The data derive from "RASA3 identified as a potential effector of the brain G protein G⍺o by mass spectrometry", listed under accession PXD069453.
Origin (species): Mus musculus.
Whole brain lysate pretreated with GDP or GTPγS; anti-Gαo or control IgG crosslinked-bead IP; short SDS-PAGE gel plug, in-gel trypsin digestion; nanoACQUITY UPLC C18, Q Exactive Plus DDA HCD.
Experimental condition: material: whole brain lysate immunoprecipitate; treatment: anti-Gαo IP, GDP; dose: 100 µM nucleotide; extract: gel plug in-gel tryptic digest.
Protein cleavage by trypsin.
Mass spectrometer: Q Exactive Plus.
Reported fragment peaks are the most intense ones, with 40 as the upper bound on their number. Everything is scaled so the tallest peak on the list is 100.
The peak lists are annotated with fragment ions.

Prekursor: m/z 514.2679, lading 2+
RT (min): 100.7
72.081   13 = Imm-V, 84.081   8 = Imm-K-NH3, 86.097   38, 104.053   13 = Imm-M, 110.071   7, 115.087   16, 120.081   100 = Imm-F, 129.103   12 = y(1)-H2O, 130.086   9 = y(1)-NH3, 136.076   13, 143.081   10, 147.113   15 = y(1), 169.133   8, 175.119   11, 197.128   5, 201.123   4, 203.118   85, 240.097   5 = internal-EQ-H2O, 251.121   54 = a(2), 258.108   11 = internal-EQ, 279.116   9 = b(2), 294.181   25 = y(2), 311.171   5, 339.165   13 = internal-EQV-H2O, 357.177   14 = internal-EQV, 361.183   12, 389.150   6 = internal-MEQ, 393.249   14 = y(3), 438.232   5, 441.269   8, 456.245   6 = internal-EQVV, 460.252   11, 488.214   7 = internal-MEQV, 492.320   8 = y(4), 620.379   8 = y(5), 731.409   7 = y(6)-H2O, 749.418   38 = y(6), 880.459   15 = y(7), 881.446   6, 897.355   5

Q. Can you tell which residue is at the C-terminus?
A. Lysine (K).

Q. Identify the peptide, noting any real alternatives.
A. FMEQVVFK
How sure: 99%

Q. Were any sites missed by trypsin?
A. No.

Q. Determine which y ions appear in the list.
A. y1, y2, y3, y4, y5, y6 and y7.

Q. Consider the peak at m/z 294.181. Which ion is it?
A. Peak m/z 294.181 -> y(2): the last 2 residues (FK), charge 1+.